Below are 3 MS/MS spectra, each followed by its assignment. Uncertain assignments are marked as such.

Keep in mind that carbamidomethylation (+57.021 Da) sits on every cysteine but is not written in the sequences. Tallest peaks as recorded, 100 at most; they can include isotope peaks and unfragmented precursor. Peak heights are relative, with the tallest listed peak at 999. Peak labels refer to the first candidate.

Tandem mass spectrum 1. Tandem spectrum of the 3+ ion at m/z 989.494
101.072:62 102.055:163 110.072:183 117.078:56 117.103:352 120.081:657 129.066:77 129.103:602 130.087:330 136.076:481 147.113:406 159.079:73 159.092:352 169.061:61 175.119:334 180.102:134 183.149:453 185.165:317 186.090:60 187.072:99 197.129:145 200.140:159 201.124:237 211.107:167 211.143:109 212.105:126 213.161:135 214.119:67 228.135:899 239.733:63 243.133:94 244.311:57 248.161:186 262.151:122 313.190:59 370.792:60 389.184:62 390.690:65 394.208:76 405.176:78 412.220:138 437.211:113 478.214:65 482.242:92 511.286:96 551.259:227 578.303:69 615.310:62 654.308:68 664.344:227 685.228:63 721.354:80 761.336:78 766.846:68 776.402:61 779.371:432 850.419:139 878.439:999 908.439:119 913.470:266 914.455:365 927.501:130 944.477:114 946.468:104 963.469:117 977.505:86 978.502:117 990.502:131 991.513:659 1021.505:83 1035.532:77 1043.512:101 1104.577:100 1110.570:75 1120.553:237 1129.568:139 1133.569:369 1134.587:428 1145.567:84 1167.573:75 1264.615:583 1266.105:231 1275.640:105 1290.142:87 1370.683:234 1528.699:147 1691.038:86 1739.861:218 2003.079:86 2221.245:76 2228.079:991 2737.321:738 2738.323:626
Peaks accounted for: 2228.079 (y20) | 228.135 (b2) | 1264.615 (y11) | 136.076 (Y immonium) | 1133.569 (y10) | 175.119 (y1) | 1739.861 (y16) | 211.107 (b2-NH3) | 102.055 (E immonium) | 200.140 (a2) | 412.220 (int(PLSN)) | 262.151 (y2) | 963.469 (y8) | 511.286 (int(PLSNV)) | 482.242 (y8^2) | 977.505 (y18^2) | 721.354 (y6) | 101.072 (Q immonium) | 313.190 (int(GIAA))
Proposed peptide: VQPLSNVCNTLGIAAYMGLLEKDSESR isolated at M+1 (confidence 0.60); else VQPLSN(+0.98)VCNTLGIAAYMGLLEKDSESR (confidence 0.20); else VQPLSNVCN(+0.98)TLGIAAYMGLLEKDSESR (confidence 0.10)

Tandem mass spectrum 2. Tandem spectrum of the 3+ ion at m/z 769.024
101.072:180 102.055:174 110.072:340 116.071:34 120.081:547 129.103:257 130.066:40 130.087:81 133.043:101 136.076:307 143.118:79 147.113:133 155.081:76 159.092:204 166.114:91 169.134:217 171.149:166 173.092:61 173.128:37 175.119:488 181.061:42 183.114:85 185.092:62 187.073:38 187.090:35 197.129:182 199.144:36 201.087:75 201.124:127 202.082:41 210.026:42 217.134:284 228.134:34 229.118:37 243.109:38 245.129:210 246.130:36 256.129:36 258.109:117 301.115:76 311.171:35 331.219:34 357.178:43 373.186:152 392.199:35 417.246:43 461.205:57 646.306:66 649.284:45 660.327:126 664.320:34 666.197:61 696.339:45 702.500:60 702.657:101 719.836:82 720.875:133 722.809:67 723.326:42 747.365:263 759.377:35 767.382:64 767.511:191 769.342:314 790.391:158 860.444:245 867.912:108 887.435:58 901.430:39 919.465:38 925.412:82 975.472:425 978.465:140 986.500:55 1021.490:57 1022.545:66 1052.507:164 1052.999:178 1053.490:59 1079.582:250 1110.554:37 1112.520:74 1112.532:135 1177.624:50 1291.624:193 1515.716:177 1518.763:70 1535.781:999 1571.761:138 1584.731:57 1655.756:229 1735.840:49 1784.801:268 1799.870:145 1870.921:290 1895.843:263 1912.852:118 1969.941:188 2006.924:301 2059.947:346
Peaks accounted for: 120.081 (F immonium) | 175.119 (y1) | 975.472 (y9) | 2059.947 (y19) | 110.072 (H immonium) | 217.134 (a2) | 1784.801 (y17) | 747.365 (y7) | 1895.843 (y18-NH3) | 860.444 (y8) | 1655.756 (y16) | 245.129 (b2) | 101.072 (Q immonium) | 102.055 (E immonium) | 373.186 (int(PFQ)) | 1112.532 (y10) | 660.327 (y6) | 1912.852 (y18) | 719.836 (y14-NH3^2) | 722.809 (b13^2) | 1584.731 (y15) | 357.178 (int(GGEL)) | 417.246 (y3) | 202.082 (int(SGG)) | 246.130 (b2 iso1) | 392.199 (b3) | 664.320 (y13^2)
Proposed peptide: FPFQEAEQGSAHDISGGELER isolated at M+1 (confidence 0.99)
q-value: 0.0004

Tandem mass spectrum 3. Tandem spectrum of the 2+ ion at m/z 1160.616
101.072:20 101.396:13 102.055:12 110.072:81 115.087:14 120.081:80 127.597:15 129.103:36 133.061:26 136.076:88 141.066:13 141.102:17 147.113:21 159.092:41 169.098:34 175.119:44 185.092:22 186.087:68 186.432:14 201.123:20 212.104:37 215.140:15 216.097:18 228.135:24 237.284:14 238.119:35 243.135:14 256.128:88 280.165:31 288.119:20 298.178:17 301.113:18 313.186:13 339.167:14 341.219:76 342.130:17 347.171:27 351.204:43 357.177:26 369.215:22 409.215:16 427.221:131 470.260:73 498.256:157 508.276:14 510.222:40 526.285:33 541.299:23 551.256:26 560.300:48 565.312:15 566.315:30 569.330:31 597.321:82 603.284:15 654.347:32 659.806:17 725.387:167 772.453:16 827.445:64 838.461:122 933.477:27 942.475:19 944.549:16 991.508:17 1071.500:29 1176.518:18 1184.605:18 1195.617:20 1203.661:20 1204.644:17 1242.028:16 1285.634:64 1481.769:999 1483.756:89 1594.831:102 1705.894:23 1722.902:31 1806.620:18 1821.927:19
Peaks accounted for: 1481.769 (y13) | 725.387 (b7) | 498.256 (b5) | 427.221 (int(PSIE)) | 838.461 (b8) | 1594.831 (y14) | 256.128 (b3) | 136.076 (Y immonium) | 597.321 (b6) | 341.219 (a4) | 470.260 (a5) | 1285.634 (y11) | 827.445 (y7) | 175.119 (y1) | 351.204 (b4-H2O) | 238.119 (b3-H2O) | 169.098 (b2) | 526.285 (int(PSIEV)) | 654.347 (int(PSIEVQ)) | 280.165 (int(PSI-H2O)) | 1722.902 (y15) | 569.330 (a6) | 566.315 (y5 iso1) | 1071.500 (y9) | 357.177 (int(EVQ)) | 228.135 (a3) | 1705.894 (y15-NH3) | 185.092 (int(PS)) | 369.215 (b4) | 101.072 (Q immonium) | 201.123 (int(SI)) | 942.475 (y8) | 1184.605 (y10) | 141.102 (a2) | 298.178 (int(PSI)) | 215.140 (int(TL)) | 565.312 (y5) | 339.167 (int(EVQ-H2O)) | 243.135 (int(IE)) | 102.055 (E immonium)
Proposed peptide: APSIEVQLPVTLEDVYYGAVR isolated at M+1 (confidence 0.99)
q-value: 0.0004

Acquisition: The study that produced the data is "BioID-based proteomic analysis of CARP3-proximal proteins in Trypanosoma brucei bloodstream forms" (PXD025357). This one is from Trypanosoma brucei. BioID streptavidin enrichment; short SDS-PAGE single band, reduction, alkylation, in-gel trypsin digest; nanoLC C18 108 min gradient on Q Exactive, positive mode, top-12 data-dependent HCD. Protein cleavage by trypsin. MS/MS acquired on Q Exactive. The software merged each recognised isotope cluster into one peak at charge 1.